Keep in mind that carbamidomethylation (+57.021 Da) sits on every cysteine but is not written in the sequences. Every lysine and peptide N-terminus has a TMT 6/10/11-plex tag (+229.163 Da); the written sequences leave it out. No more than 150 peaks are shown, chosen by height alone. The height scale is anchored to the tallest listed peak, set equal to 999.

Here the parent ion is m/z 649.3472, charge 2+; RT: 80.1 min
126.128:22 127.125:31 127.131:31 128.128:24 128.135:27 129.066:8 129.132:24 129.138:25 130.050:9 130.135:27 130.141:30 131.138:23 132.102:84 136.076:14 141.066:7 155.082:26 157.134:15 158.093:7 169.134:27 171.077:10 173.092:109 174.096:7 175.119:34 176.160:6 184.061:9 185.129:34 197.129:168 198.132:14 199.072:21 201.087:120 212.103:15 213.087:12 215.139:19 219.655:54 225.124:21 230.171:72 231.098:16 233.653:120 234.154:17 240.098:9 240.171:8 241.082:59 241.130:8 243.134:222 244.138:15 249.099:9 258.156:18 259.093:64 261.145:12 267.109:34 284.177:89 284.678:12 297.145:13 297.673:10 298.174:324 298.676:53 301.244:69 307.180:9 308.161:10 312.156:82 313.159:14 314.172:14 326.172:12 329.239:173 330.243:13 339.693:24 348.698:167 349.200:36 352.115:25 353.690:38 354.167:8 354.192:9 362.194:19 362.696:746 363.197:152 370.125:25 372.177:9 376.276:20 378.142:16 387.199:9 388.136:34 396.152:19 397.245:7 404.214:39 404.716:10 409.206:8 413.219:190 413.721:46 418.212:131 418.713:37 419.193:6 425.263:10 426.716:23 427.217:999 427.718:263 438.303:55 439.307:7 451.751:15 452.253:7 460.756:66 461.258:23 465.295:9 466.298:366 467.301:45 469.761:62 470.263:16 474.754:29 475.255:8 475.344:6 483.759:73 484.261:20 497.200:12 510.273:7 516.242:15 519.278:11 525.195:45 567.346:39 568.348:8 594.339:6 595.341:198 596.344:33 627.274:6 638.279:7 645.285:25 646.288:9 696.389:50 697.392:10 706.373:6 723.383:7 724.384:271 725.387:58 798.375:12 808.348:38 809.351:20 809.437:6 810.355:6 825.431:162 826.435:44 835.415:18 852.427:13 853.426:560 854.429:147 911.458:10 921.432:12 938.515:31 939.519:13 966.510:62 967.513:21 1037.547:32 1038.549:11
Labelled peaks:
132.102 y1 +L
261.145 y2 +E
329.239 b1 +V
466.298 b2 +H
595.341 b3 +E
724.384 b4 +E
362.696 b4(2+)
853.426 b5 +E
427.217 b5(2+)
966.510 b6 +I
483.759 b6(2+)
1037.547 b7 +A
519.278 b7(2+)
243.134 y2-H2O
314.172 y3-H2O
706.373 b4-H2O
353.690 b4-H2O(2+)
835.415 b5-H2O
418.212 b5-H2O(2+)
474.754 b6-H2O(2+)
510.273 b7-H2O(2+)
301.244 a1
438.303 a2
567.346 a3
696.389 a4
825.431 a5
938.515 a6
157.134 int IA-CO
173.092 int AE-CO
185.129 int IA
201.087 int AE
231.098 int EE-CO
241.082 int EE-H2O
249.099 int HE-H2O
259.093 int EE
267.109 int HE
354.167 int EEI-H2O
370.125 int EEE-H2O
372.177 int EEI
378.142 int HEE-H2O
388.136 int EEE
396.152 int HEE
525.195 int HEEE
230.171 cleaved tag
126.128 tag reporter
127.125 tag reporter
127.131 tag reporter
128.128 tag reporter
128.135 tag reporter
129.132 tag reporter
129.138 tag reporter
130.135 tag reporter
130.141 tag reporter
131.138 tag reporter
174.096 int AE-CO isotope
244.138 y2-H2O isotope
330.243 b1 isotope
354.192 b4-H2O(2+) isotope
363.197 b4(2+) isotope
418.713 b5-H2O(2+) isotope
427.718 b5(2+) isotope
439.307 a2 isotope
467.301 b2 isotope
475.255 b6-H2O(2+) isotope
484.261 b6(2+) isotope
568.348 a3 isotope
596.344 b3 isotope
697.392 a4 isotope
725.387 b4 isotope
826.435 a5 isotope
854.429 b5 isotope
939.519 a6 isotope
967.513 b6 isotope
1038.549 b7 isotope
Proposed peptide: VHEEEIAEL, very high
Modifications: only the fixed ones
Theoretical neutral mass: 1296.6764 Da
Precursor mass error: +2.6 ppm
Bonds covered: 8 of 8
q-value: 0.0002
Protein: Neurofilament light polypeptide (Nefl, P08551)
Position in protein: 226-234
Organism: Mus musculus
Precursor neutral mass: 1296.680 Da
Specificity: one end was not made by the enzyme

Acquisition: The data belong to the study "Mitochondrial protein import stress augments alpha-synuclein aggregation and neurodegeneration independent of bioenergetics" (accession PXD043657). The sample was sourced from Mus musculus. Conditions of this sample: material: spinal cord, Triton X-100 insoluble fraction; extract: 0.5% Triton X-100 insoluble fraction. For digestion, trypsin was used. Instrument of acquisition: Orbitrap Fusion Lumos.